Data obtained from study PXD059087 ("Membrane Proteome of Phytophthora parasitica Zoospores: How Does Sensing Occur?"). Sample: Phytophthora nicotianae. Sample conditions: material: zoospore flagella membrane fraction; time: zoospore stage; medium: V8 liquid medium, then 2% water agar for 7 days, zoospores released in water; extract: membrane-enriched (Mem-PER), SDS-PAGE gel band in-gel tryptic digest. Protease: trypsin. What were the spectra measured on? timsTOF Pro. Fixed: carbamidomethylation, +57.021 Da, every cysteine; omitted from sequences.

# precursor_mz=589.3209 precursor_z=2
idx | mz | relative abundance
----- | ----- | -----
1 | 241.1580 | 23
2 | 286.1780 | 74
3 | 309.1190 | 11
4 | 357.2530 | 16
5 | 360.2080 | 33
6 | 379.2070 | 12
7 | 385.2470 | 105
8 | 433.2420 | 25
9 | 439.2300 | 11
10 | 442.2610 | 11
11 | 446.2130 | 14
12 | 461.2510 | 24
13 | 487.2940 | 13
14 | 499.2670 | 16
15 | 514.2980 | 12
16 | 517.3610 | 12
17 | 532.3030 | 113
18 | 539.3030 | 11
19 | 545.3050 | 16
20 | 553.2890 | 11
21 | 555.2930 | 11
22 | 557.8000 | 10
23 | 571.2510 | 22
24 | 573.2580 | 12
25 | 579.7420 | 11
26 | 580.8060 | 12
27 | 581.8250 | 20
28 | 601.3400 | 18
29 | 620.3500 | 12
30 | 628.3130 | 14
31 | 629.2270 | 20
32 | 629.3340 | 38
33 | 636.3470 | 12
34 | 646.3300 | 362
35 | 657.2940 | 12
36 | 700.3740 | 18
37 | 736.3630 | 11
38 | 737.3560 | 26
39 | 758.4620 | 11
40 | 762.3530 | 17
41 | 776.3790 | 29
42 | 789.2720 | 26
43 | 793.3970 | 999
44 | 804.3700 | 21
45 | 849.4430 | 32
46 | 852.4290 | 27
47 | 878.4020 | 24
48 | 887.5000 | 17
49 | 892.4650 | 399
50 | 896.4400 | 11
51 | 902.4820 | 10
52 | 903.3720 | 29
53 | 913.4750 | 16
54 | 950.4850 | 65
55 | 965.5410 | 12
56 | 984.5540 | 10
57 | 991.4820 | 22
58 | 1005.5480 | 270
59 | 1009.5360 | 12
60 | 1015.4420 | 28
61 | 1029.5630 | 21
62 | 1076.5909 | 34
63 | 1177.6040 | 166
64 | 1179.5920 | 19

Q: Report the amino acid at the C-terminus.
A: R, arginine.

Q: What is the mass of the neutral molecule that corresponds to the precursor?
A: M = (m/z − 1.00728) × 2 = 1176.627 Da.

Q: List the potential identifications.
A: TALVFNATGAGR
Confidence in the match: 0.99
Close rivals: none close

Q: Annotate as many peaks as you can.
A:
* 793.3970 = y8
* 892.4650 = y9
* 646.3300 = y7
* 1005.5480 = y10
* 385.2470 = b4
* 286.1780 = b3
* 629.3340 = b6-NH3
* 1076.5909 = y11
* 360.2080 = y4
* 776.3790 = y8-NH3
* 461.2510 = y5
* 700.3740 = b7-NH3
* 357.2530 = a4
* 628.3130 = y7-H2O
* 514.2980 = b5-H2O
* 580.8060 = precursor-NH3++

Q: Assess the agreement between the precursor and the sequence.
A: Compared with the calculated m/z (589.3198), the error amounts to +1.8 ppm.